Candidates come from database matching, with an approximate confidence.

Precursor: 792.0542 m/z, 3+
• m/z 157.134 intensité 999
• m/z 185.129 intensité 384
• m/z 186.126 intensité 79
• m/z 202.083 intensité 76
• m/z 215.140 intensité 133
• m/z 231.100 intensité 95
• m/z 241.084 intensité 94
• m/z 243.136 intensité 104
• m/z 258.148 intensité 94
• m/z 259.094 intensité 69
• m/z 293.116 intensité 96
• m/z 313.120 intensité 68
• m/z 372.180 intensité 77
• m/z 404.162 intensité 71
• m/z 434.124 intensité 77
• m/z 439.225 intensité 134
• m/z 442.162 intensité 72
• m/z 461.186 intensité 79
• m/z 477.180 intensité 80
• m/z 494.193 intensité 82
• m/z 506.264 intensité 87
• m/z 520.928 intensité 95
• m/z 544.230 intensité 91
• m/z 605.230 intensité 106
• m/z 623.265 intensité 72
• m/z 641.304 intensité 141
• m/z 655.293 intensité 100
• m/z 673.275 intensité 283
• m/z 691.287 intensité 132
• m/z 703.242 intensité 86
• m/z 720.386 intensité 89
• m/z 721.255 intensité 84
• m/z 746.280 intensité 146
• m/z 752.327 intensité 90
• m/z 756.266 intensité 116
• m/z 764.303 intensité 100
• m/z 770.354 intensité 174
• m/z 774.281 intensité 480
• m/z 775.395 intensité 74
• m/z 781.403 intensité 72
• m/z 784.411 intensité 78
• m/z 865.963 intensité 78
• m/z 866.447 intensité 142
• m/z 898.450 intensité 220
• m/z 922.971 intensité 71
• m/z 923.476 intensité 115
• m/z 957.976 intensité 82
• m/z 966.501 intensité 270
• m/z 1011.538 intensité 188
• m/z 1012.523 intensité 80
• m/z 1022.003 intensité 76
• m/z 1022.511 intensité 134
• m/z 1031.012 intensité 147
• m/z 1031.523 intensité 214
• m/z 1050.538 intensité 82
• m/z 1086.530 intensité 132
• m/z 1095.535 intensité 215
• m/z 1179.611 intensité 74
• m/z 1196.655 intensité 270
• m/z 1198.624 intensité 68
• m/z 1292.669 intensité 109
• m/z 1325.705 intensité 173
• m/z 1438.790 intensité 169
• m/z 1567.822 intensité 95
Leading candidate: ALEESNYELEGKIKEW[+15.9949]YEK, 0.40
Assigned peaks:
• m/z 157.134 intensité 999 = a2
• m/z 185.129 intensité 384 = b2
• m/z 186.126 intensité 79 = ?
• m/z 202.083 intensité 76 = ?
• m/z 215.140 intensité 133 = ?
• m/z 231.100 intensité 95 = ?
• m/z 241.084 intensité 94 = ?
• m/z 243.136 intensité 104 = ?
• m/z 258.148 intensité 94 = y2-H2O
• m/z 259.094 intensité 69 = ?
• m/z 293.116 intensité 96 = ?
• m/z 313.120 intensité 68 = ?
• m/z 372.180 intensité 77 = internal LEE
• m/z 404.162 intensité 71 = ?
• m/z 434.124 intensité 77 = ?
• m/z 439.225 intensité 134 = y3
• m/z 442.162 intensité 72 = ?
• m/z 461.186 intensité 79 = ?
• m/z 477.180 intensité 80 = ?
• m/z 494.193 intensité 82 = internal ESNY
• m/z 506.264 intensité 87 = y7++
• m/z 520.928 intensité 95 = ?
• m/z 544.230 intensité 91 = ?
• m/z 605.230 intensité 106 = ?
• m/z 623.265 intensité 72 = ?
• m/z 641.304 intensité 141 = y4
• m/z 655.293 intensité 100 = ?
• m/z 673.275 intensité 283 = ?
• m/z 691.287 intensité 132 = ?
• m/z 703.242 intensité 86 = ?
• m/z 720.386 intensité 89 = ?
• m/z 721.255 intensité 84 = ?
• m/z 746.280 intensité 146 = ?
• m/z 752.327 intensité 90 = y5-H2O
• m/z 756.266 intensité 116 = ?
• m/z 764.303 intensité 100 = ?
• m/z 770.354 intensité 174 = y5
• m/z 774.281 intensité 480 = ?
• m/z 775.395 intensité 74 = ?
• m/z 781.403 intensité 72 = ?
• m/z 784.411 intensité 78 = y12++
• m/z 865.963 intensité 78 = ?
• m/z 866.447 intensité 142 = ?
• m/z 898.450 intensité 220 = y6
• m/z 922.971 intensité 71 = y14++
• m/z 923.476 intensité 115 = y14++ 13C
• m/z 957.976 intensité 82 = y15-NH3++
• m/z 966.501 intensité 270 = y15++
• m/z 1011.538 intensité 188 = y7
• m/z 1012.523 intensité 80 = ?
• m/z 1022.003 intensité 76 = y16-H2O++
• m/z 1022.511 intensité 134 = y16-NH3++
• m/z 1031.012 intensité 147 = y16++
• m/z 1031.523 intensité 214 = ?
• m/z 1050.538 intensité 82 = ?
• m/z 1086.530 intensité 132 = y17-H2O++
• m/z 1095.535 intensité 215 = y17++
• m/z 1179.611 intensité 74 = y9-NH3
• m/z 1196.655 intensité 270 = y9
• m/z 1198.624 intensité 68 = ?
• m/z 1292.669 intensité 109 = ?
• m/z 1325.705 intensité 173 = y10
• m/z 1438.790 intensité 169 = y11
• m/z 1567.822 intensité 95 = y12

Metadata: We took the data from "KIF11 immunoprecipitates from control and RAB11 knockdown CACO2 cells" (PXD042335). The sample was taken from Homo sapiens. The sample was digested using trypsin. Spectra from Q Exactive HF, fragmentation method HCD.